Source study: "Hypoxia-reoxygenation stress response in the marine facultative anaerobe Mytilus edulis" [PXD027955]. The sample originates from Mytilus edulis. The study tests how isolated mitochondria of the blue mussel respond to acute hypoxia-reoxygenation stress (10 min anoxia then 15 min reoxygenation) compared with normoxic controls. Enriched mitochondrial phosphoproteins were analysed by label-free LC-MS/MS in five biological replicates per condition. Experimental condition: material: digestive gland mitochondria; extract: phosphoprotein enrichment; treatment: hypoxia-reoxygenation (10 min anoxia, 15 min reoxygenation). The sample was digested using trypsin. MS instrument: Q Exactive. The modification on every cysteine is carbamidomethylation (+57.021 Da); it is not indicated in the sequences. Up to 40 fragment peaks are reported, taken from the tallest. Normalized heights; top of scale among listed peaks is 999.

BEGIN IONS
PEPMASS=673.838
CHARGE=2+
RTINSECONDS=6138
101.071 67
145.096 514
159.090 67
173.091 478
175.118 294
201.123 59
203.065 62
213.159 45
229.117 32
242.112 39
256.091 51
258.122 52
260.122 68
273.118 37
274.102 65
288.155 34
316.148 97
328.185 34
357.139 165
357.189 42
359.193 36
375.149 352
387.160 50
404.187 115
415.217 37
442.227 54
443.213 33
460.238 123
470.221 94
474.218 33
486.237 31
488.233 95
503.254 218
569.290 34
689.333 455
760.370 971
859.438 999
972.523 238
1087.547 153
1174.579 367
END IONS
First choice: TASDIVAWVNDR - very high
Modified residues: none; Chemical formula: C58H91N17O20; Theoretical neutral mass: 1345.6626 Da; Intensity explained: 96%; Bonds covered: 9 of 11; Protein: protein disulfide-isomerase (MEDL_3783, A0A8S3PWP0); Position in protein: 114-125; Species: Mytilus edulis; Precursor neutral mass: 1345.661 Da; Residues whose order the peaks leave open: T1-A2, N10-D11
Explained peaks: [(145.096, "a2"), (159.090, "imm. W"), (173.091, "b2"), (175.118, "y1"), (201.123, "internal DI-CO"), (203.065, "internal SD"), (213.159, "internal IV"), (229.117, "internal DI"), (242.112, "b3-H2O"), (256.091, "internal ASD-H2O"), (258.122, "internal AW"), (260.122, "b3"), (273.118, "y2-NH3"), (274.102, "internal ASD"), (316.148, "internal SDI"), (328.185, "internal DIV"), (357.139, "b4-H2O"), (357.189, "internal VAW"), (375.149, "b4"), (387.160, "y3-NH3"), (404.187, "y3"), (415.217, "internal SDIV"), (460.238, "a5"), (470.221, "b5-H2O"), (488.233, "b5"), (503.254, "y4"), (569.290, "b6-H2O"), (689.333, "y5"), (760.370, "y6"), (859.438, "y7"), (972.523, "y8"), (1087.547, "y9"), (1174.579, "y10")]